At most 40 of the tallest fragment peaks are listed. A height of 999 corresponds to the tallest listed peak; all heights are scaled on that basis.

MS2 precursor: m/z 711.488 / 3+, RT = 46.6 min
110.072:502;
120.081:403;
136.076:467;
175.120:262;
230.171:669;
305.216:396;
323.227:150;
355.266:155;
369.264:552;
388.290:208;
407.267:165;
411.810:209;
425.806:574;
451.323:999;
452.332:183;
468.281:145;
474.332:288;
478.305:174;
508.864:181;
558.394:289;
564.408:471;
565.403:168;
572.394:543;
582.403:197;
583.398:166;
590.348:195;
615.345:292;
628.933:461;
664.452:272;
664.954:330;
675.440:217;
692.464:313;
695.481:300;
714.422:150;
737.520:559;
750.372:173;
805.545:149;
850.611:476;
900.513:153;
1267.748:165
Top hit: [TMTpro]-K[TMTpro]LPPVLAIQLK[TMTpro]
Reliability: 99%
Share of listed intensity explained: 55% | Bond coverage: 9 of 10 | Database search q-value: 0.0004 | Protein: Ubiquitin carboxyl-terminal hydrolase 9X (Usp9x, P70398) | Taxon: Mus musculus | Precursor neutral mass: 2131.442 Da
Fragment annotation: 451.32: y1, 564.41: y2, 692.46: y3, 805.55: y4, 737.52: b1, 369.26: b1^2+, 850.61: b2, 425.81: b2^2+, 474.33: b3^2+, 572.39: b5^2+, 628.93: b6^2+, 664.45: b7^2+, 675.44: y3-NH3, 407.27: internal LPPV, 478.31: internal PPVLA, 305.22: cleaved tag, 664.95: b7^2+ 13C

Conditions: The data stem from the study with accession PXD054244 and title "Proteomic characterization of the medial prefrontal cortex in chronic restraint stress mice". Organism of origin: Mus musculus. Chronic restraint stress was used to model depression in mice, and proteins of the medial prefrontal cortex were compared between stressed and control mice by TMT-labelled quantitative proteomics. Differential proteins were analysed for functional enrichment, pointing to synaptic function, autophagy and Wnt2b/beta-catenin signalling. Experimental condition: material: medial prefrontal cortex. Digestion of the proteins employed trypsin. The measurements were made on Orbitrap Fusion Lumos.